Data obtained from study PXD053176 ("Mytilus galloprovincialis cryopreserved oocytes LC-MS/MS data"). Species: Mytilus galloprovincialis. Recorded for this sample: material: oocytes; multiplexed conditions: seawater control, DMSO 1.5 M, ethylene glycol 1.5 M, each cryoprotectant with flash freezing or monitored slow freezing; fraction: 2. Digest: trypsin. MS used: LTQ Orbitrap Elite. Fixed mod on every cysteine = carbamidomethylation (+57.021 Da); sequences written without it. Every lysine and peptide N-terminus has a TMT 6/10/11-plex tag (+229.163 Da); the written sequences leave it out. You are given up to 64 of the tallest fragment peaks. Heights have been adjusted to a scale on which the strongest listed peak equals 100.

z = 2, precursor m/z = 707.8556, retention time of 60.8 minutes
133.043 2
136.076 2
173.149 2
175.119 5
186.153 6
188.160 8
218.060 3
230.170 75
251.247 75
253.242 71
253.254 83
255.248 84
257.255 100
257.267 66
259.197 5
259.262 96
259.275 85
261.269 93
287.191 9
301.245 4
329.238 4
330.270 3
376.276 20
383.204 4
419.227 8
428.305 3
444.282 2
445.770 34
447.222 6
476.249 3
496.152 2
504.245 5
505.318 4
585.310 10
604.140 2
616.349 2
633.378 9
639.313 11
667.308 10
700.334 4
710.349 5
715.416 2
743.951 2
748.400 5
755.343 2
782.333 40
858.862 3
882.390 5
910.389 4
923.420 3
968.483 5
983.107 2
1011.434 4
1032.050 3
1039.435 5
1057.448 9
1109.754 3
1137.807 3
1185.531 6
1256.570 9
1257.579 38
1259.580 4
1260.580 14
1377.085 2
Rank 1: GCGYDQEK
Confidence: strong, 90%
Elemental formula: C54[13C]8H97N13[15N]2O20S
Mass error: +0.2 ppm
Intensity explained: 19%
Bond coverage: 7 of 7
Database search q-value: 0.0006
Stretches of unproven order: none
Marked peaks: 133.04 [C(cam) immonium]; 136.08 [Y immonium]; 230.17 [whole tag]; 259.20 [a1]; 287.19 [b1]; 376.28 [y1]; 419.23 [a2]; 447.22 [b2]; 476.25 [a3]; 504.25 [b3]; 505.32 [y2]; 616.35 [y3-NH3]; 633.38 [y3]; 639.31 [a4]; 667.31 [b4]; 748.40 [y4]; 782.33 [b5]; 910.39 [b6]; 968.48 [y6]; 1011.43 [a7]; 1039.44 [b7]